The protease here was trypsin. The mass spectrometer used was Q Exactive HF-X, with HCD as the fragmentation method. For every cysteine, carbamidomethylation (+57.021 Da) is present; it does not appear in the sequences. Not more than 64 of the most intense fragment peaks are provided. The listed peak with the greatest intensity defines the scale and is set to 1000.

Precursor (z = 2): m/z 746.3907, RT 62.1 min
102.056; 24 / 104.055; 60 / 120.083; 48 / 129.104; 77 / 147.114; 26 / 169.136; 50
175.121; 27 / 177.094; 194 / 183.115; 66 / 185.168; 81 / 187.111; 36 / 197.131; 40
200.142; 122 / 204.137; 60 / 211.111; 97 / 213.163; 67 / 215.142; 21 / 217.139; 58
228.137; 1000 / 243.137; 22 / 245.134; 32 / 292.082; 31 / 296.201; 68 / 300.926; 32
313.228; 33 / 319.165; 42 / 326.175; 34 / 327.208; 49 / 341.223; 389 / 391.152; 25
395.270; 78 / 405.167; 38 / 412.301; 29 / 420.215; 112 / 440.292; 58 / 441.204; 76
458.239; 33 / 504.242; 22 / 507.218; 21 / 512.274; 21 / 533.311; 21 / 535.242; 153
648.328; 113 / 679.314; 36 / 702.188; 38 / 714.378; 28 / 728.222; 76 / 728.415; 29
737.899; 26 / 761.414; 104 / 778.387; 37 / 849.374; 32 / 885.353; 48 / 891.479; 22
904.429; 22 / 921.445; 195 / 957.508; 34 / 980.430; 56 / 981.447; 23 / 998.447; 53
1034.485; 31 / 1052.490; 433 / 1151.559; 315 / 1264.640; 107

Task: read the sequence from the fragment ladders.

The precursor at m/z 746.3907, charge 2+, has a neutral mass of 1490.767 Da.

From the C-terminus, the y series, with water plus one proton (19.018) as its origin:
y1 147.114: +128.096 = K
y2 204.137: +57.023 = G
y3 319.165: +115.028 = D
y4 420.215: +101.050 = T
y5 535.242: +115.027 = D
y6 648.328: +113.086 = L/I
y7 761.414: +113.086 = L/I
y8 921.445: +160.031 = C(+57.02)
y9 1052.490: +131.045 = M
y10 1151.559: +99.069 = V
y11 1264.640: +113.081 = L/I
Remaining mass between the last y ion and MH+: 227.13 = tentatively A + R, or L/I + N, or Q + V, order unknown

b series, N-terminal end first, starting from the mass of a proton (1.007):
b2 228.137: +227.130 = tentatively A + R, or L/I + N, or Q + V, order unknown
b3 341.223: +113.086 = L/I
b4 440.292: +99.069 = V

The steps fix {227.130}LVMCLLDTDGK, where a mass stands for residues that they leave open. Read L as L or I.

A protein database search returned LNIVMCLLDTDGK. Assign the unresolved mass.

227.130 = LN (calculated 227.127)
Peptide mass: 1490.747 Da (calculated).

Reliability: 0.99
Fragment ions: immonium M = 104.055, y1-H2O = 129.104, y1 = 147.114, internal-IV-CO = 185.168, y2-NH3 = 187.111, a2 = 200.142, y2 = 204.137, b2-NH3 = 211.111, internal-IV = 213.163, b2 = 228.137, internal-MC = 292.082, a3 = 313.228, y3 = 319.165, internal-NIV = 327.208, b3 = 341.223, internal-VMC = 391.152, internal-MCL = 405.167, y4 = 420.215, b4 = 440.292, y5 = 535.242, y6 = 648.328, y7 = 761.414, y8 = 921.445, y9-H2O = 1034.485, y9 = 1052.490, y10 = 1151.559, y11 = 1264.640